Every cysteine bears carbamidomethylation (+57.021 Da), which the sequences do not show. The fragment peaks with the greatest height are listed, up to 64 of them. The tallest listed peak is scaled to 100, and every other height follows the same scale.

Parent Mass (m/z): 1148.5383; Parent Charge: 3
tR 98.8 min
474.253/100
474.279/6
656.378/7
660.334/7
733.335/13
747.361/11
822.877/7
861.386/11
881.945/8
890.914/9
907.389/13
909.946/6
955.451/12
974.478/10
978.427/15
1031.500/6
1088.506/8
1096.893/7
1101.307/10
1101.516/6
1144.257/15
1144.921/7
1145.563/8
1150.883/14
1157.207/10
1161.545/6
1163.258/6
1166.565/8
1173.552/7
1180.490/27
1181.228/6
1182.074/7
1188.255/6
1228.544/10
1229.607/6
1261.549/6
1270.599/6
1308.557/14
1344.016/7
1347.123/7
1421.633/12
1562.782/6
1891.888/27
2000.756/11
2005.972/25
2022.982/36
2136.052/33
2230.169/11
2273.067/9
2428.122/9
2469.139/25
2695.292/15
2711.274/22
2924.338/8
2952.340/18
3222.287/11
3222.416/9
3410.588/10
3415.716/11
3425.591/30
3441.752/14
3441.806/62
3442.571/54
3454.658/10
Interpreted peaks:
m/z 474.253: y4
m/z 660.334: y5
m/z 747.361: y6
m/z 907.389: y7
m/z 978.427: y8
m/z 1180.490: y10
m/z 1308.557: y11
m/z 1421.633: y12
m/z 2711.274: y24
m/z 733.335: b6
m/z 861.386: b8
m/z 974.478: b9
m/z 2022.982: b18
m/z 2136.052: b19
m/z 1347.123: y24-18^2+
m/z 1891.888: b17-18
m/z 2005.972: b18-17
m/z 2952.340: b26-18
First choice: MSICQLGALQCLGQTFTLLQDSACSWPETK
How sure: 0.90
Modifications: only the fixed ones; Precursor mass error: -2.9 ppm; Intensity explained: 43%; Backbone bonds with an ion: 11 of 29; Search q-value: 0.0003; From protein: Complement component C7 (c7b, A0A6P6M1N7); Protein positions: 727-756; Observed mass: 3442.593 Da

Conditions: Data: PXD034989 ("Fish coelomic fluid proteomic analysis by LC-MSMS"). Protein digestion was performed with trypsin. The mass spectrometer used for acquisition was timsTOF Pro.